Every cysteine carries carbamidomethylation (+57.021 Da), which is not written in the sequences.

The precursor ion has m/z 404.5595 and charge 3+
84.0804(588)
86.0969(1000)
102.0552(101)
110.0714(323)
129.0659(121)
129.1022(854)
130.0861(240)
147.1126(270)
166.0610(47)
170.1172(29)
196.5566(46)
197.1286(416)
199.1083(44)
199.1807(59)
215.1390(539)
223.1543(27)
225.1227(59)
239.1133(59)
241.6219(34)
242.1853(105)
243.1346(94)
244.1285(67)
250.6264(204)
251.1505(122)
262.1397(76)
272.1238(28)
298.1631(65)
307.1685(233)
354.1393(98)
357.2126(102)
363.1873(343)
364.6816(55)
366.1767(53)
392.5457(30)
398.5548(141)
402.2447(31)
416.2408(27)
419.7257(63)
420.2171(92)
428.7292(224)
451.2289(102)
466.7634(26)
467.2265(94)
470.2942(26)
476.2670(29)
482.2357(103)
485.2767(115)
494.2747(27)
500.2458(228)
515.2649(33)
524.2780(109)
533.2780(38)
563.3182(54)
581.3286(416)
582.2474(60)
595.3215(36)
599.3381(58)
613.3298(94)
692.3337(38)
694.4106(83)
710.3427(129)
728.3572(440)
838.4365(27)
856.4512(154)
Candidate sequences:
1) EIIKDLHTDK (confidence 99%)
Modified residues: none
Precursor error: +0.8 ppm
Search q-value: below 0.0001
From protein: nicotinate phosphoribosyltransferase (SMACR_01330, A0A8S8ZW58)
Residues: 318-327
Precursor neutral mass: 1210.657 Da
Annotation:
  84.0804 imm K-NH3
  86.0969 imm L/I
  102.0552 a1
  110.0714 imm H
  129.1022 y1-H2O
  130.0861 y1-NH3
  147.1126 y1
  215.1390 a2
  223.1543 int(LH-CO)
  225.1227 b2-H2O
  239.1133 int(HT)
  241.6219 y4-H2O++
  242.1853 int(IK)
  243.1346 b2
  244.1285 y2-H2O
  250.6264 y4++
  251.1505 int(LH)
  262.1397 y2
  298.1631 y5-H2O++
  307.1685 y5++
  354.1393 int(HTD)
  357.2126 int(IKD)
  363.1873 y3
  364.6816 y6++
  366.1767 int(DLH)
  398.5548 prec-H2O+++
  416.2408 b7-H2O++
  419.7257 y7-H2O++
  420.2171 y7-NH3++
  428.7292 y7++
  466.7634 b8-H2O++
  467.2265 int(DLHT)
  470.2942 int(IIKD)
  476.2670 y8-H2O++
  482.2357 y4-H2O
  494.2747 int(KDLH)
  500.2458 y4
  524.2780 b9-H2O++
  533.2780 b9++
  581.3286 b5-H2O
  595.3215 y5-H2O
  599.3381 b5
  613.3298 y5
  694.4106 b6-H2O
  710.3427 y6-H2O
  728.3572 y6
  838.4365 y7-H2O
  856.4512 y7

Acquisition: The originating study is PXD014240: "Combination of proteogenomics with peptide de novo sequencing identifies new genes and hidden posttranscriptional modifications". The origin of the sample is Sordaria macrospora. Sample details: strain: R19027 (wild type); genotype: wild type; genome: PRJNA391581; material: mycelium; time: 7 days; medium: BMM liquid medium; method: trypsin digestion, pH 8. Digestion protease: trypsin.